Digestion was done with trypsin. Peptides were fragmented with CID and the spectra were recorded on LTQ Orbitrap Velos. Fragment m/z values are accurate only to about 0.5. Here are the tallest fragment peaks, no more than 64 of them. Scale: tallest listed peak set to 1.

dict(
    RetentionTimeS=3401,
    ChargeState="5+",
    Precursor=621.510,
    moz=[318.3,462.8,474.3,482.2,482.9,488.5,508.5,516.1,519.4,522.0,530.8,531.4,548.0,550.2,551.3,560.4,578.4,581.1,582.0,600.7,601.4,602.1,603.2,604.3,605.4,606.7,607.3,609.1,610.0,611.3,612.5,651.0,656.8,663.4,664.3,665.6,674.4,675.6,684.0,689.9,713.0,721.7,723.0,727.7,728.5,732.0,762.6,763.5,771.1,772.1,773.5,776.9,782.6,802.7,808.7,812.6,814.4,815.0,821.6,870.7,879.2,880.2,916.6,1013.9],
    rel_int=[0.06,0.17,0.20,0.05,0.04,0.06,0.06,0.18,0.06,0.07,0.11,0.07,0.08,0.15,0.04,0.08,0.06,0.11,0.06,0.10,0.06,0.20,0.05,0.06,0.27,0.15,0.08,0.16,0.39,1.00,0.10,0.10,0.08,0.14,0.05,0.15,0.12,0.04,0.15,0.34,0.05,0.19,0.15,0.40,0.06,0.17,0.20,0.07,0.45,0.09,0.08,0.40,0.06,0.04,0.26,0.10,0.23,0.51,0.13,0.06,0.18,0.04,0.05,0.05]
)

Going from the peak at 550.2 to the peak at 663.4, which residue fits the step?
The distance between the peaks is 113.2, which fits the residue mass of leucine or isoleucine (L/I), 113.1.

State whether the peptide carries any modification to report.
Yes, the peptide has oxidation on M7.

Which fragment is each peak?
474.3: y7++
530.8: y8++
610.0: y10++
674.4: y11++
732.0: y12++
782.6: y13++
611.3: y16+++
689.9: y18+++
727.7: y19+++
776.9: y20+++
550.2: b4
663.4: b5
462.8: b7++
519.4: b8++
771.1: b13++
821.6: b14++
879.2: b15++
812.6: b14-H2O++
551.3: b4 isotope
664.3: b5 isotope

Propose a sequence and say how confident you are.
DRDYINM(ox)IVHPAVTDEGTLIENRYPR
Posterior probability: 99%

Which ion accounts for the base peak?
You are looking at y16+++ at m/z 611.3, which corresponds to the last 16 residues (PAVTDEGTLIENRYPR), charge 3+.

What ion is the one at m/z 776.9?
That's y20+++ at m/z 776.9, in other words the last 20 residues (MIVHPAVTDEGTLIENRYPR), charge 3+.

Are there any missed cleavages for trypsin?
2, after R2 and R23.

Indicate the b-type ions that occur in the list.
b4, b5, b7, b8, b13, b14 and b15.